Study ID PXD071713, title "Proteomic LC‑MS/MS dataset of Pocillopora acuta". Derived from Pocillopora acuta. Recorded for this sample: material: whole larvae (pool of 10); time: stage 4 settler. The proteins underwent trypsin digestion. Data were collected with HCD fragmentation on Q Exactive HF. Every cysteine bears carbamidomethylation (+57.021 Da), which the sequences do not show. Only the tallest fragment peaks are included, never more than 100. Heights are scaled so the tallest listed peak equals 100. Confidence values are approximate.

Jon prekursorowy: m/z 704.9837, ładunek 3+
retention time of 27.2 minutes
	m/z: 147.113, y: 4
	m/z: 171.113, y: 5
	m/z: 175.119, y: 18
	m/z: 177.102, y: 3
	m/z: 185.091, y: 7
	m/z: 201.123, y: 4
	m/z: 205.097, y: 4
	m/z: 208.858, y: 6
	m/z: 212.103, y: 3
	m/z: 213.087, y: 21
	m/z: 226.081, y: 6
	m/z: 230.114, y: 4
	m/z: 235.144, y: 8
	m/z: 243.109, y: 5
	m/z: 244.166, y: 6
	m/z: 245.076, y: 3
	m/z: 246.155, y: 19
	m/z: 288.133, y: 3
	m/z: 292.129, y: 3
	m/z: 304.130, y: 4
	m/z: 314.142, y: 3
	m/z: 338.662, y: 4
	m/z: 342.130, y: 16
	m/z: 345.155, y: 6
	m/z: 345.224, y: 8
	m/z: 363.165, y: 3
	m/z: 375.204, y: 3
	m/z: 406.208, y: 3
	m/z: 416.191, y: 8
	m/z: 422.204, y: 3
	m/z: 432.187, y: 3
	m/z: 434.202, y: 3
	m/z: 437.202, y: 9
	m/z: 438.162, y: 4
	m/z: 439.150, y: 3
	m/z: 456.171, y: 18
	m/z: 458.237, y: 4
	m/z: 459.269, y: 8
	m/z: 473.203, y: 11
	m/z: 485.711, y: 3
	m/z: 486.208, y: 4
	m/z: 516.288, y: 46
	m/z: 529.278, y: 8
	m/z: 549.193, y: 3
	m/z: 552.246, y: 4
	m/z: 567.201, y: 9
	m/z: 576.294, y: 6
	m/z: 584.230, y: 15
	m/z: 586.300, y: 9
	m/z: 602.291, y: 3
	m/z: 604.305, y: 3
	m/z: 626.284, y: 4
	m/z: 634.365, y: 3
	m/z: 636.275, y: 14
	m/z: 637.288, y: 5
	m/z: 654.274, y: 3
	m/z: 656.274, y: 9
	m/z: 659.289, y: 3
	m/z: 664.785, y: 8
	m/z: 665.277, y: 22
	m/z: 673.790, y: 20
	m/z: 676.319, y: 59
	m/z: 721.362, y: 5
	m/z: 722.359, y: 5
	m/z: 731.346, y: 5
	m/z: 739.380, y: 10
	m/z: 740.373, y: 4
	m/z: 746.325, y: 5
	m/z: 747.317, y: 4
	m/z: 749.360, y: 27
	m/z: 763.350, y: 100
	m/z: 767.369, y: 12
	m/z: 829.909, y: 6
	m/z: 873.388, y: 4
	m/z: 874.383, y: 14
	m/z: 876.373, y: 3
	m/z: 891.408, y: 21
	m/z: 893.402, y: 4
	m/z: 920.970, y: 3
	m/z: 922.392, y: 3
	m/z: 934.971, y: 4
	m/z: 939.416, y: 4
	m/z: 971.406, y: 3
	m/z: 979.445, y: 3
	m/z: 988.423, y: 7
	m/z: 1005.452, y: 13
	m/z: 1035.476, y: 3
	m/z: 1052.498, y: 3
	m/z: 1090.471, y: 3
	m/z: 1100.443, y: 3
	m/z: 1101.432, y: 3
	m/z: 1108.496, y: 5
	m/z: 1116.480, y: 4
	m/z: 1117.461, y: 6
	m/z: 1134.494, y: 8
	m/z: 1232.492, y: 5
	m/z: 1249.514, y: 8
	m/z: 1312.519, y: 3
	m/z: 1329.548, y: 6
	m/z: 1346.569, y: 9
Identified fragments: 175.119 (y1 +R) | 246.155 (y2 +A) | 345.224 (y3 +V) | 459.269 (y4 +N) | 516.288 (y5 +G) | 676.319 (y6 +C) | 338.662 (y6(2+)) | 763.350 (y7 +S) | 891.408 (y8 +Q) | 1005.452 (y9 +N) | 1134.494 (y10 +E) | 1249.514 (y11 +D) | 1346.569 (y12 +P) | 673.790 (y12(2+)) | 171.113 (b2 +IG) | 375.204 (b4 +FG) | 604.305 (b7 +TAG) | 767.369 (b8 +Y) | 979.445 (b10 +PD) | 1108.496 (b11 +E) | 659.289 (y6-17) | 746.325 (y7-17) | 874.383 (y8-17) | 437.202 (y8-18(2+)) | 988.423 (y9-17) | 1116.480 (y10-18) | 1117.461 (y10-17) | 1232.492 (y11-17) | 1329.548 (y12-17) | 664.785 (y12-18(2+)) | 665.277 (y12-17(2+)) | 458.237 (b5-18) | 529.278 (b6-18) | 586.300 (b7-18) | 749.360 (b8-18) | 1090.471 (b11-18) | 739.380 (a8) | 177.102 (int. GF-28) | 185.091 (int. PD-28) | 205.097 (int. GF) | 212.103 (int. GTA-18) | 213.087 (int. PD) | 230.114 (int. GTA) | 243.109 (int. NQ) | 245.076 (int. DE) | 292.129 (int. AGY) | 342.130 (int. PDE) | 363.165 (int. GFGT) | 456.171 (int. PDEN) | 584.230 (int. PDENQ)
Possible sequences:
- IGFGTAGYPDENQSCGNVAR, secure, 99%
Chemical formula: C88H133N27O32S
Intensity explained: 73%
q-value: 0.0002
Precursor neutral mass: 2111.929 Da
Order not fixed by the main ion series: I1-G2, F3-G4, T5-G7